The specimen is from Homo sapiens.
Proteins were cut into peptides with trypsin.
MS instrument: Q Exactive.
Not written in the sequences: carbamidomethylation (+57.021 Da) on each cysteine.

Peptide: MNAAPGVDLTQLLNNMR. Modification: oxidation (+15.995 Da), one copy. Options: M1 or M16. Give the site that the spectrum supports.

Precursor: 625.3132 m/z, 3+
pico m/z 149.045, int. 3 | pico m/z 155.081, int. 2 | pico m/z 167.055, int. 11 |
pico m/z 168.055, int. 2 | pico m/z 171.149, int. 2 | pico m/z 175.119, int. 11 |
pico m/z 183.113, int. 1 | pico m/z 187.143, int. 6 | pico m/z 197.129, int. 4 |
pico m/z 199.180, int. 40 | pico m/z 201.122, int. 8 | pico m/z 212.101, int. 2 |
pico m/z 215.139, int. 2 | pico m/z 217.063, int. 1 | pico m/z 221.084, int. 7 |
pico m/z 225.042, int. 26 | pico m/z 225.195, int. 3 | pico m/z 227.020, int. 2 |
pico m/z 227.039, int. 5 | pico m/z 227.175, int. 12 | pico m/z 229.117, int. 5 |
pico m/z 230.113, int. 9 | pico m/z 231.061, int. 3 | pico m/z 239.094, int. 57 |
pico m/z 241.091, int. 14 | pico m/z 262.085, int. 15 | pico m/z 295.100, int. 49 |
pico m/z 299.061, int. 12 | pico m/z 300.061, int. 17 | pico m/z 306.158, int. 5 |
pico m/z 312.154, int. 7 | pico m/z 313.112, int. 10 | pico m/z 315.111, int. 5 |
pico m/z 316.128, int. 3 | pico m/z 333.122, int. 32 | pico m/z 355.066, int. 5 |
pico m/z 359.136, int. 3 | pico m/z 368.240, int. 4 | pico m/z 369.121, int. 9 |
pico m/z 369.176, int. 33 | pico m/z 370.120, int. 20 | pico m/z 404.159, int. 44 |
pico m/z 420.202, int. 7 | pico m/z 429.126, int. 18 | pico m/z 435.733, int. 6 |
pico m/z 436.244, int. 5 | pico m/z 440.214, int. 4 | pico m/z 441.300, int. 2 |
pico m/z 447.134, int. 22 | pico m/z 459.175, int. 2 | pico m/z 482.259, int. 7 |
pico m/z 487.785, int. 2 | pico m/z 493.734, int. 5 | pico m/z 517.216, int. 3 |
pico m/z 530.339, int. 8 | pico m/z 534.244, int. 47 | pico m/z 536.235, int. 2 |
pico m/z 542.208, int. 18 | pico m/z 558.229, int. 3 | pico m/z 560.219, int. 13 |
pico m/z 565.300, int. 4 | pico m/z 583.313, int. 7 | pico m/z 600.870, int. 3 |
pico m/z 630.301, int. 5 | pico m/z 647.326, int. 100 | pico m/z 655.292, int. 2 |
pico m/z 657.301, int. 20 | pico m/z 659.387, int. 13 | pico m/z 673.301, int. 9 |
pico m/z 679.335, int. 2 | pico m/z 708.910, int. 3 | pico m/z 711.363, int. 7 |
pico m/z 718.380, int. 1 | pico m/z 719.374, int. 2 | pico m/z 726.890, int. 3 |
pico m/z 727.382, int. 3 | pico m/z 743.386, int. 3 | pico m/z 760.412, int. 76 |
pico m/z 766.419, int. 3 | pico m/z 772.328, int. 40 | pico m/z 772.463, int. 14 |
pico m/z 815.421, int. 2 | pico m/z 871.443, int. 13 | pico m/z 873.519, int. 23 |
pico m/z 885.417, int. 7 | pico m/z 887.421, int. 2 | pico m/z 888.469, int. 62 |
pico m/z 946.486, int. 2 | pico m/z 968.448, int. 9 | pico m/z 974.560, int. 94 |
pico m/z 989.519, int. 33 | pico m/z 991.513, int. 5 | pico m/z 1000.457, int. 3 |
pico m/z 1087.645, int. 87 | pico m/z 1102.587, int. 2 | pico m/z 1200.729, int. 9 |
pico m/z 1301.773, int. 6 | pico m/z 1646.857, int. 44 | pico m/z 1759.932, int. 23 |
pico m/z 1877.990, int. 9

On the basis of y_5 at 647.326, y_6 at 760.412 and y_7 at 888.469, the site that fits is M1, not M16. The site turns out to be M1: M(ox)NAAPGVDLTQLLNNMR.

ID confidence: very high
Assignments:
175.119 y_1
306.158 y_2
420.202 y_3
534.244 y_4
647.326 y_5
760.412 y_6
888.469 y_7
989.519 y_8
262.085 b_2
333.122 b_3
404.159 b_4
558.229 b_6
657.301 b_7
772.328 b_8
885.417 b_9
517.216 y_4-NH3
630.301 y_5-NH3
743.386 y_6-NH3
871.443 y_7-NH3
726.890 y_13-H2O 2+
727.382 y_13-NH3 2+
315.111 b_3-H2O
968.448 b_10-H2O
369.176 int(PGVD)
482.259 int(PGVDL)